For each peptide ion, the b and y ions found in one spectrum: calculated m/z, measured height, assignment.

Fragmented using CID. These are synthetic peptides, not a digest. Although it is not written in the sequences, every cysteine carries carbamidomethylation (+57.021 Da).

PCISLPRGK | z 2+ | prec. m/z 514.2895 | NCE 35
147.113:1 y1
204.134:1 y2
229.148:1 y4 2+
258.091:58 b2
285.690:1 y5 2+
329.206:4 y6 2+
360.235:2 y3
371.175:25 b3
385.748:2 y7 2+
412.726:2 b7 2+
441.237:4 b8 2+
457.288:54 y4
458.207:17 b4
465.763:38 y8 2+
570.372:17 y5
571.291:10 b5
657.404:100 y6
668.344:1 b6
770.488:93 y7
824.445:2 b7
881.466:1 b8
930.519:14 y8

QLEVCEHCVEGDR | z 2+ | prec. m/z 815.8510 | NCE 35
242.150:3 b2
290.146:5 y2
347.167:45 y3
368.158:2 y6 2+
371.193:12 b3
436.688:10 y7 2+
448.700:2 b7 2+
470.261:15 b4
476.210:36 y4
501.209:6 y8 2+
528.716:2 b8 2+
575.278:30 y5
578.250:1 b9 2+
581.224:39 y9 2+
630.292:8 b5
630.758:63 y10 2+
642.771:5 b10 2+
671.282:7 b11 2+
695.280:74 y11 2+
728.795:11 b12 2+
735.309:78 y6
751.822:60 y12 2+
759.334:14 b6
872.368:98 y7
896.393:12 b7
1001.411:45 y8
1056.424:5 b8
1155.492:18 b9
1161.441:100 y9
1260.510:49 y10
1284.535:25 b10
1341.556:3 b11
1389.552:32 y11
1456.583:28 b12
1502.636:1 y12

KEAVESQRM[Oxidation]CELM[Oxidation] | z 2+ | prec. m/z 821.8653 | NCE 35
258.145:5 b2
279.137:6 y2
329.182:3 b3
408.180:1 y3
428.250:8 b4
436.177:1 y6 2+
464.746:1 b8 2+
500.206:1 y7 2+
538.264:1 b9 2+
543.722:1 y8 2+
557.293:16 b5
568.211:5 y4
608.244:2 y9 2+
618.279:4 b10 2+
644.325:5 b6
657.778:3 y10 2+
682.800:52 b11 2+
693.297:11 y11 2+
715.246:6 y5
739.342:100 b12 2+
757.818:72 y12 2+
772.384:21 b7
871.347:15 y6
928.485:15 b8
999.406:7 y7
1075.520:7 b9
1086.438:39 y8
1215.480:26 y9
1235.551:3 b10
1314.549:8 y10
1364.593:9 b11
1385.586:14 y11
1477.677:4 b12
1514.628:6 y12

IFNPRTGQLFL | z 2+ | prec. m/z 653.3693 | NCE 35
261.160:16 b2
279.170:31 y2
365.206:4 b6 2+
375.203:19 b3
392.254:6 y3
457.746:9 b8 2+
466.272:11 y8 2+
514.288:35 b9 2+
520.313:13 y4
523.293:100 y9 2+
587.822:73 b10 2+
596.827:13 y10 2+
628.357:6 b5
678.382:10 y6
729.404:1 b6
786.426:3 b7
834.483:1 y7
914.484:31 b8
931.536:87 y8
1027.568:49 b9
1045.579:31 y9

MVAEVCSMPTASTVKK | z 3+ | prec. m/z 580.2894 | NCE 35
231.116:5 b2
238.166:1 y4 2+
275.208:1 y2
302.153:1 b3
317.200:1 y6 2+
374.276:1 y3
416.250:2 y8 2+
431.196:1 b4
475.324:1 y4
525.287:1 y10 2+
530.264:2 b5
562.356:8 y5
605.302:5 y11 2+
633.393:1 y6
654.836:7 y12 2+
690.295:1 b6
719.357:8 y13 2+
734.441:1 y7
754.876:100 y14 2+
777.327:1 b7
796.878:1 b15 2+
804.410:14 y15 2+
831.493:2 y8
908.367:1 b8
962.534:1 y9
1005.420:1 b9
1049.566:1 y10
1177.505:1 b11
1209.597:1 y11

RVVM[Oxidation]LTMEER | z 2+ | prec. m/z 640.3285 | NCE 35
256.177:2 b2
304.162:70 y2
308.186:1 b5 2+
333.150:1 y5 2+
355.245:4 b3
389.692:1 y6 2+
424.230:2 b7 2+
433.204:1 y3
463.210:1 y7 2+
502.281:8 b4
553.273:11 b9 2+
562.278:4 y9 2+
564.245:4 y4
615.365:7 b5
665.292:3 y5
716.412:4 b6
778.376:4 y6
847.453:9 b7
925.412:1 y7
976.495:100 b8
1024.480:6 y8
1105.538:24 b9
1123.549:5 y9

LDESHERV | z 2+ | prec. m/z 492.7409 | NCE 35
229.118:43 b2
270.648:20 y4 2+
274.187:28 y2
314.164:22 y5 2+
356.151:1 b6 2+
358.161:12 b3
378.685:94 y6 2+
403.230:59 y3
434.201:83 b7 2+
436.199:100 y7 2+
445.193:8 b4
540.289:59 y4
582.252:16 b5
627.321:80 y5
711.294:15 b6
756.363:51 y6
867.396:1 b7
871.390:18 y7

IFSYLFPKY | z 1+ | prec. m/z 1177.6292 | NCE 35
348.192:2 b3
407.229:100 y3
511.255:42 b4
554.297:83 y4
624.339:40 b5
667.381:27 y5
771.408:57 b6
830.445:21 y6
868.460:4 b7
917.477:38 y7
996.555:12 b8
1064.545:9 y8

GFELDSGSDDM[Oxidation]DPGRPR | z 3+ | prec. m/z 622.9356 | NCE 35
205.097:16 b2
214.640:1 y3 2+
243.151:5 y4 2+
272.172:3 y2
291.677:7 y5 2+
334.140:19 b3
349.191:1 y6 2+
422.708:3 y7 2+
428.273:2 y3
447.224:15 b4
480.222:6 y8 2+
485.294:1 y4
537.735:14 y9 2+
562.251:14 b5
581.251:19 y10 2+
582.347:16 y5
609.762:40 y11 2+
649.283:10 b6
653.278:56 y12 2+
697.374:1 y6
706.304:6 b7
710.792:100 y13 2+
767.334:87 y14 2+
793.336:3 b8
831.855:79 y15 2+
844.409:2 y7
846.844:3 b16 2+
905.389:1 y16 2+
908.363:2 b9
959.436:1 y8
1023.390:1 b10
1161.495:1 y10
1170.426:1 b11
1285.453:1 b12
1382.505:1 b13
1595.628:1 b15

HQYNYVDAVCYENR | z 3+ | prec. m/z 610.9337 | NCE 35
175.119:3 y1
215.098:3 b3 2+
266.125:1 b2
272.119:4 b4 2+
289.162:10 y2
291.138:1 y4 2+
353.651:7 b5 2+
371.153:31 y5 2+
403.185:29 b6 2+
418.204:17 y3
420.687:13 y6 2+
429.188:2 b3
456.206:6 y7 2+
460.698:19 b7 2+
496.217:70 b8 2+
513.719:7 y8 2+
543.231:9 b4
545.751:89 b9 2+
563.253:9 y9 2+
581.268:47 y4
625.767:9 b10 2+
644.785:6 y10 2+
701.806:2 y11 2+
706.294:27 b5
707.298:26 b11 2+
741.298:100 y5
771.820:20 b12 2+
783.338:1 y12 2+
805.363:13 b6
828.841:44 b13 2+
840.367:16 y6
847.367:2 y13 2+
911.404:4 y7
920.390:13 b7
991.427:28 b8
1026.431:12 y8
1090.495:14 b9
1125.499:1 y9
1250.526:1 b10

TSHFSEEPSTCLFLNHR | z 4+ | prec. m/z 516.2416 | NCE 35
175.119:1 y1
189.087:1 b2
229.463:1 y5 3+
237.111:1 b4 2+
267.157:1 y6 3+
270.156:1 y4 2+
280.627:1 b5 2+
312.178:1 y2
320.501:1 y7 3+
326.146:1 b3
343.690:1 y5 2+
345.148:2 b6 2+
354.183:1 y8 3+
383.194:1 y9 3+
409.669:45 b7 2+
415.545:83 y10 3+
426.221:1 y3
458.196:4 b8 2+
458.559:4 y11 3+
473.214:1 b4
480.248:3 y7 2+
501.573:3 y12 3+
501.712:3 b9 2+
530.584:4 y13 3+
530.771:4 y8 2+
539.305:1 y4
552.236:1 b10 2+
560.246:2 b5
574.287:9 y9 2+
579.607:4 y14 3+
622.814:100 y10 2+
625.293:1 y15 3+
632.251:1 b11 2+
654.304:2 y16 3+
686.373:1 y5
688.793:1 b12 2+
689.289:6 b6
751.856:1 y12 2+
762.327:1 b13 2+
818.332:18 b7
915.384:1 b8
959.488:1 y7
1060.536:1 y8
1147.568:1 y9

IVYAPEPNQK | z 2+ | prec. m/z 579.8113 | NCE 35
213.160:15 b2
275.171:1 y2
356.685:17 y6 2+
376.223:21 b3
389.214:1 y3
392.203:1 y7 2+
447.260:44 b4
473.735:29 y8 2+
486.267:9 y4
523.269:3 y9 2+
544.313:1 b5
615.310:2 y5
673.356:6 b6
712.362:100 y6
770.408:1 b7
783.400:16 y7
884.451:1 b8
946.463:61 y8
1012.510:2 b9
1045.531:1 y9

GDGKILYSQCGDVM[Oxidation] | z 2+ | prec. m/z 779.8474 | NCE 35
230.077:1 b3
265.122:5 y2
358.172:2 b4
374.205:1 b7 2+
380.149:1 y3
437.170:3 y4
471.256:12 b5
584.340:42 b6
590.277:1 b11 2+
597.201:22 y5
665.312:2 y11 2+
693.823:10 y12 2+
697.324:7 b13 2+
725.259:13 y6
747.404:100 b7
751.337:1 y13 2+
812.291:73 y7
834.436:13 b8
962.494:17 b9
975.355:48 y8
1088.439:14 y9
1122.525:9 b10
1179.546:3 b11
1201.523:5 y10
1294.573:14 b12
1329.618:1 y11
1386.639:1 y12
1393.642:19 b13

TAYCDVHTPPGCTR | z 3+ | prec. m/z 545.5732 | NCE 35
173.092:24 b2
175.119:3 y1
247.113:1 y4 2+
276.167:1 y2
295.639:5 y5 2+
336.155:15 b3
344.166:41 y6 2+
394.690:8 y7 2+
424.174:6 b7 2+
436.197:1 y3
463.219:8 y8 2+
474.698:21 b8 2+
493.219:5 y4
496.186:6 b4
512.753:63 y9 2+
523.224:14 b9 2+
570.267:21 y10 2+
590.271:23 y5
600.261:1 b11 2+
611.213:28 b5
650.282:100 y11 2+
680.276:1 b12 2+
687.324:37 y6
710.281:9 b6
730.800:3 b13 2+
767.332:22 y13 2+
788.372:6 y7
847.340:5 b7
925.431:2 y8
948.388:10 b8
1024.499:1 y9
1045.441:1 b9
1139.526:1 y10